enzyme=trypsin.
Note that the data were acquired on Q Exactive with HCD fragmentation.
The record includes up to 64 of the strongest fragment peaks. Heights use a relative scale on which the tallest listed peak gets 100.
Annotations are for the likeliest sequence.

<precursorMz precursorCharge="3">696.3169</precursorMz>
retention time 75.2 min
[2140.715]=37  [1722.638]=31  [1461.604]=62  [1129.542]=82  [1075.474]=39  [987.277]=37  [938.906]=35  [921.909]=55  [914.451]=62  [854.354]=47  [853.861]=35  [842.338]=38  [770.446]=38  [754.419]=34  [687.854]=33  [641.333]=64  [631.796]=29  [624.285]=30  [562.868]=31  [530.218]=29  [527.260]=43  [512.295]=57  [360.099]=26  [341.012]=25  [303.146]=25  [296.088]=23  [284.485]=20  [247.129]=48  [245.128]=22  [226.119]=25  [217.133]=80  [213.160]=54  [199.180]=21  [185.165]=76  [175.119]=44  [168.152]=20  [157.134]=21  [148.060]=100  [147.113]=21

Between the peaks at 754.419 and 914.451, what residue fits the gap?
The peaks are 160.032 apart, matching cysteine (C) with carbamidomethylation with residue mass 160.031.

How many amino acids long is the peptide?
Number of residues: 17.

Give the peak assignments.
175.119	y1
512.295	y4
641.333	y5
754.419	y6
914.451	y7
1461.604	y11
921.909	y15^2
245.128	b2
527.260	b5
217.133	a2

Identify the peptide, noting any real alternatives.
PFGPQVEEEC[Carbamidomethyl]C[Carbamidomethyl]LETHVR (99%)

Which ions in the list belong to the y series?
y1, y4, y5, y6, y7, y11 and y15.